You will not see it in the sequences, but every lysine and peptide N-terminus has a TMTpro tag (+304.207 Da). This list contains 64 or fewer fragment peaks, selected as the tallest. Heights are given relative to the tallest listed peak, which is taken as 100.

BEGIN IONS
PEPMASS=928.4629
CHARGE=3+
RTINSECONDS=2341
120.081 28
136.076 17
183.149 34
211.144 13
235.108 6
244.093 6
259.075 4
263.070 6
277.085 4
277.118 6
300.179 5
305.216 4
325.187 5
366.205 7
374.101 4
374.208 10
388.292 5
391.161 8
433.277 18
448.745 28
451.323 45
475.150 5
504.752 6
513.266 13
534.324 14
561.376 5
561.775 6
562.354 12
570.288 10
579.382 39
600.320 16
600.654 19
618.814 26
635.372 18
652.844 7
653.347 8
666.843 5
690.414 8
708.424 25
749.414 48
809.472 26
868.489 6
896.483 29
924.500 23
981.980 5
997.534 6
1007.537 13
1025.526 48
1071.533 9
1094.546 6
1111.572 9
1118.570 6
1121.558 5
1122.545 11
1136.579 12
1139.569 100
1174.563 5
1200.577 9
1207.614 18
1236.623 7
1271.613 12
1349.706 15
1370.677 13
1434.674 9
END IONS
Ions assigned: y1 (451.323); y2 (579.382); y3 (708.424); y4 (809.472); y5 (924.500); y6 (1071.533); y7 (1200.577); y8 (1271.613); y9 (1434.674); b1 (433.277); b2 (534.324); b3 (635.372); b4 (749.414); b5 (896.483); b6 (1025.526); b7 (1139.569); b8 (1236.623); b9 (1349.706); y2-NH3 (562.354); y3-H2O (690.414); y6-CH4SO (1007.537); y7-CH4SO (1136.579); y8-CH4SO (1207.614); y9-CH4SO (1370.677); b7-H2O (1121.558); b7-NH3 (1122.545); a5 (868.489); a6 (997.534); a7 (1111.572); int. PI-CO (183.149); int. PI (211.144); int. YA (235.108); int. EN (244.093); int. EM[+15.9949]-H2O (259.075); int. M[+15.9949]D (263.070); int. EM[+15.9949] (277.085); int. FE (277.118); int. NPI (325.187); int. PIY (374.208); int. NFE (391.161); Imm-F (120.081); Imm-Y (136.076); tag ion (305.216)
Top candidate: QTTNFENPIYAEM[+15.9949]DTEQK - 99%
Theoretical neutral mass: 2782.3617 Da | Mass error: +1.9 ppm | Intensity explained: 79% | Backbone bonds with an ion: 17 of 17 | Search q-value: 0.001 | Protein: Low-density lipoprotein receptor-related protein 2 (Lrp2, A2ARV4) | Protein positions: 4597-4614

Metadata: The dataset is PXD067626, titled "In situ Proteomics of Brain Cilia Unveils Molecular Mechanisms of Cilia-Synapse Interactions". Sampled organism(s): Mus musculus. Conditions of this sample: extract: streptavidin-enriched biotinylated proteins; fraction: fraction 4. Enzyme used for proteolysis: trypsin. For these spectra the fragmentation method was HCD.